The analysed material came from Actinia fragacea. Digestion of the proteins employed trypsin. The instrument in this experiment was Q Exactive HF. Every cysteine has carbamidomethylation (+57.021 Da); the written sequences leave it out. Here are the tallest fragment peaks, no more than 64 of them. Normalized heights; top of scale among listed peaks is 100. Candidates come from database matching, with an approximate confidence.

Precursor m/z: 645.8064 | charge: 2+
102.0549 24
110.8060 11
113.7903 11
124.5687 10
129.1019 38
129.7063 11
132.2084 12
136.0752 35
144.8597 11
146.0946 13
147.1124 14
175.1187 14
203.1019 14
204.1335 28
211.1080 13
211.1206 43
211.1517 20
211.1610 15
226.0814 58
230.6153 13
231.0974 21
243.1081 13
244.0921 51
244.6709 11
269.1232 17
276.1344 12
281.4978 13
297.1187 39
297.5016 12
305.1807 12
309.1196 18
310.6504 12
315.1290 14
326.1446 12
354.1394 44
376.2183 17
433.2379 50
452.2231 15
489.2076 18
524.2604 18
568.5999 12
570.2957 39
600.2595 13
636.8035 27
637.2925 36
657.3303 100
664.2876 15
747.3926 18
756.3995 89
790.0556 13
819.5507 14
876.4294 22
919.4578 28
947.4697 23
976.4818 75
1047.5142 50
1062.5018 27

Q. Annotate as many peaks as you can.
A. {"147.11": "y1", "204.13": "y2", "305.18": "y3", "376.22": "y4", "433.24": "y5", "570.30": "y6", "657.33": "y7", "756.40": "y8", "919.46": "y9", "976.48": "y10", "1047.51": "y11", "524.26": "y11++", "244.09": "b2", "315.13": "b3", "129.10": "y1-H2O", "226.08": "b2-H2O", "297.12": "b3-H2O", "354.14": "b4-H2O", "102.05": "a1", "636.80": "precursor-H2O++", "637.29": "precursor-NH3++", "243.11": "internal-NAG", "136.08": "immonium Y"}

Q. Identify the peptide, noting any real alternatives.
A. ENAGYVSHGATGK
ID confidence: confident, 99%
Other contenders: none found

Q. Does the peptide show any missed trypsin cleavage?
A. There are none.

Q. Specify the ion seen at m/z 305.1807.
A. m/z 305.1807: y3, the last 3 residues (TGK), charge 1+.

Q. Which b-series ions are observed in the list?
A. b2 and b3.

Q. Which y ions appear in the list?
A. y1, y2, y3, y4, y5, y6, y7, y8, y9, y10 and y11.